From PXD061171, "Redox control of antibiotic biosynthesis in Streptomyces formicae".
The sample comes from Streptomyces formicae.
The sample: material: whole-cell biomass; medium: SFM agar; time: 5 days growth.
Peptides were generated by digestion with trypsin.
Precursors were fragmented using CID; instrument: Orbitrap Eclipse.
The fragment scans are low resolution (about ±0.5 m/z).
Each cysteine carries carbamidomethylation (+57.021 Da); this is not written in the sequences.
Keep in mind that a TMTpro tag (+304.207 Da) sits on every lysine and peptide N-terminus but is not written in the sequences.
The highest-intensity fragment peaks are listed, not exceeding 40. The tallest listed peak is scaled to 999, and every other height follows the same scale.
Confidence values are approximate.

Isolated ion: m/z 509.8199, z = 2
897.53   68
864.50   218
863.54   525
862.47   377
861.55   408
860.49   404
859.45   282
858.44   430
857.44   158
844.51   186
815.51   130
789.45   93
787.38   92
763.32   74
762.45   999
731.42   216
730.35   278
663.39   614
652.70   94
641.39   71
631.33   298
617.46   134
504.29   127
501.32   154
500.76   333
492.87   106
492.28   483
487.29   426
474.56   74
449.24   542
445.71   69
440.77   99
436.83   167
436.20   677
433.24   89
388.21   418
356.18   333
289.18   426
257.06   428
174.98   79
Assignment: GLGVVGGR
Reliability: very strong, 99%
PTMs: only the fixed ones
Chemical formula: C38[13C]7H80N12[15N]2O12
Calculated mass: 1017.6256 Da
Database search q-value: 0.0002
From protein: Lon protease (lon, A0ABY3WGJ4)
Protein's organism: Streptomyces formicae
Order not shown by the fragments: G1-G3
What each peak is:
897.53   68 none
864.50   218 none
863.54   525 none
862.47   377 none
861.55   408 none
860.49   404 none
859.45   282 none
858.44   430 none
857.44   158 none
844.51   186 b7
815.51   130 none
789.45   93 none
787.38   92 b6
763.32   74 none
762.45   999 none
731.42   216 none
730.35   278 b5
663.39   614 none
652.70   94 none
641.39   71 none
631.33   298 b4
617.46   134 none
504.29   127 a3
501.32   154 none
500.76   333 precursor-H2O^2
492.87   106 none
492.28   483 none
487.29   426 y5
474.56   74 none
449.24   542 none
445.71   69 none
440.77   99 none
436.83   167 none
436.20   677 none
433.24   89 none
388.21   418 y4
356.18   333 none
289.18   426 y3
257.06   428 none
174.98   79 y1